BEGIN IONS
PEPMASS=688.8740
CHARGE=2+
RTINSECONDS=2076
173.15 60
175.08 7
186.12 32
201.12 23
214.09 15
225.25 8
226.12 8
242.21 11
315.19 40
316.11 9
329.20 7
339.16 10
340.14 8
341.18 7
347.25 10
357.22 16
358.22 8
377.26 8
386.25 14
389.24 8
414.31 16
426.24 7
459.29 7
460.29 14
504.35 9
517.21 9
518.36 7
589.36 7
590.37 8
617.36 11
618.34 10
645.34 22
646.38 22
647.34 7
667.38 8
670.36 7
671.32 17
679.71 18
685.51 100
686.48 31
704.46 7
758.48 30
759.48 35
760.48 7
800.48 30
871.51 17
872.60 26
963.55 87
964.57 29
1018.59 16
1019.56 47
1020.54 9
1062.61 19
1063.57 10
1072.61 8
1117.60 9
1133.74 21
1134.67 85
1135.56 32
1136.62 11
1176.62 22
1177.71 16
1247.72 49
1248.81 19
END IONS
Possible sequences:
* SINVYDPQLSLK | 99%
Mods: none; Chemical formula: C62H101N15O20; Precursor mass error: -0.9 ppm; Bond coverage: 9 of 11; Order not fixed by the main ion series: P7-Q8, L11-K12
Annotation:
685.51 → y6+
963.55 → y8+
173.15 → a2+
315.19 → b3+
686.48 → y6+ isotope
800.48 → y7+
964.57 → y8+ isotope
201.12 → b2+
1176.62 → y10+
645.34 → y11++
1062.61 → y9+
679.71 → parent-H2O++
1177.71 → y10+ isotope
414.31 → b4+
386.25 → a4+
460.29 → y4+
242.21 → y2-H2O+
347.25 → y3+
1063.57 → y9+ isotope
1117.60 → b10+
667.38 → y6-H2O+
329.20 → y3-H2O+

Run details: The sample: organism: enrichment culture (Acetobacterium wieringae and Comamonas sp.); material: cells; medium: H2/bicarbonate minimal medium; treatment: isoprene; time: 10 days. Protein cleavage by trypsin. MS instrument: Orbitrap Fusion Lumos | fragmentation: HCD. The fragment scans are low resolution (about ±0.5 m/z).